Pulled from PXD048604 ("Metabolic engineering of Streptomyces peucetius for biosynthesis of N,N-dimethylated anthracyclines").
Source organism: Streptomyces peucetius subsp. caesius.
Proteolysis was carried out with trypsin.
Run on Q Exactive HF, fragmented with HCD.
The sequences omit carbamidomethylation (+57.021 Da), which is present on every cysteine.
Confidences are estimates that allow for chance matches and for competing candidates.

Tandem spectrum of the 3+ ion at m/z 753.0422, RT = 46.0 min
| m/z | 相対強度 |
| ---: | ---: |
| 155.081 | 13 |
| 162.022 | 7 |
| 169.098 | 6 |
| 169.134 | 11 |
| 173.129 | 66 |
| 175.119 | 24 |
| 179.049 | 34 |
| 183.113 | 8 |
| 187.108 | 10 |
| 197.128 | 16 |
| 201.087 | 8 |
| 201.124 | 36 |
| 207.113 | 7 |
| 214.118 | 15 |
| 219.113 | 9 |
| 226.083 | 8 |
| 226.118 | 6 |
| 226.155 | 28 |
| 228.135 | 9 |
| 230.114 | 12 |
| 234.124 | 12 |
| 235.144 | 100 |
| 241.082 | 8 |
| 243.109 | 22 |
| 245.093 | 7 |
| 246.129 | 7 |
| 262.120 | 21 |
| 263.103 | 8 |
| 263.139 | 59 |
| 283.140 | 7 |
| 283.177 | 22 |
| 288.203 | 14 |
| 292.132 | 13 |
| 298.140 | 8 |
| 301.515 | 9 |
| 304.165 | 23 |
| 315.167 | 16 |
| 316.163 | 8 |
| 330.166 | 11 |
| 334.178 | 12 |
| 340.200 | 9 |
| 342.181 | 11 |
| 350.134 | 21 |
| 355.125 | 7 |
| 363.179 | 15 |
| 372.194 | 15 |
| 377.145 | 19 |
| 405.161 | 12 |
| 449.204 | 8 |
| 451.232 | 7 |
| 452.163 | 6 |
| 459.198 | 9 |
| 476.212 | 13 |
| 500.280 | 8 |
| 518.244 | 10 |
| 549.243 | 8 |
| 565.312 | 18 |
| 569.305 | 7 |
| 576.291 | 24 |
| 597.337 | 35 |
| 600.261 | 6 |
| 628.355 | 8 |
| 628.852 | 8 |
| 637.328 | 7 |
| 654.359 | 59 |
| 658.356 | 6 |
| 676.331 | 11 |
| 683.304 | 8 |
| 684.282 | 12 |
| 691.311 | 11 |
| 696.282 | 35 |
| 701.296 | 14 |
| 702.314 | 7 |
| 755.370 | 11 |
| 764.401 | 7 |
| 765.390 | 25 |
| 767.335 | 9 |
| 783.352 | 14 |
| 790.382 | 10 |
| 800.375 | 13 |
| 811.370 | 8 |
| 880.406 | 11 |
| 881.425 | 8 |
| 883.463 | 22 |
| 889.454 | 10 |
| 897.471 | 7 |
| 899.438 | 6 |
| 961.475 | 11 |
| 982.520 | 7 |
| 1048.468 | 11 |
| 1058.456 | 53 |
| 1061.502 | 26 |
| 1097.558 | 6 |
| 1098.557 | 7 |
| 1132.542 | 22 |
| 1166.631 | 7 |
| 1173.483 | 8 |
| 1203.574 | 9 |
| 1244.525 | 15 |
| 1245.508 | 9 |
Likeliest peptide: SLEENQVVNFDVTQGPKGPQA, 0.99
Monoisotopic mass: 2256.1022 Da
Precursor error: +1.1 ppm
Bonds covered: 13 of 20
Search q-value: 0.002
Protein: Cold-shock protein (OGH68_21120, A0ABY6ICN0)
Organism: Streptomyces peucetius
Neutral mass: 2256.105 Da
Residues whose order the peaks leave open: S1-L2, E4-Q6, N9-F10, T13-Q14, P19-A21
Assignments: 315.167 (y3), 372.194 (y4), 500.280 (y5), 597.337 (y6), 654.359 (y7), 883.463 (y9), 982.520 (y10), 1097.558 (y11), 201.124 (b2), 330.166 (b3), 701.296 (b6), 800.375 (b7), 899.438 (b8), 201.087 (y2-17), 298.140 (y3-17), 637.328 (y7-17), 765.390 (y8-17), 183.113 (b2-18), 683.304 (b6-18), 684.282 (b6-17), 783.352 (b7-17), 881.425 (b8-18), 173.129 (a2), 283.140 (int(QGP)), 283.177 (int(GPK)), 340.200 (int(GPKG)), 377.145 (int(NFD)), 476.212 (int(VNFD)), 1098.557 (y11 13C)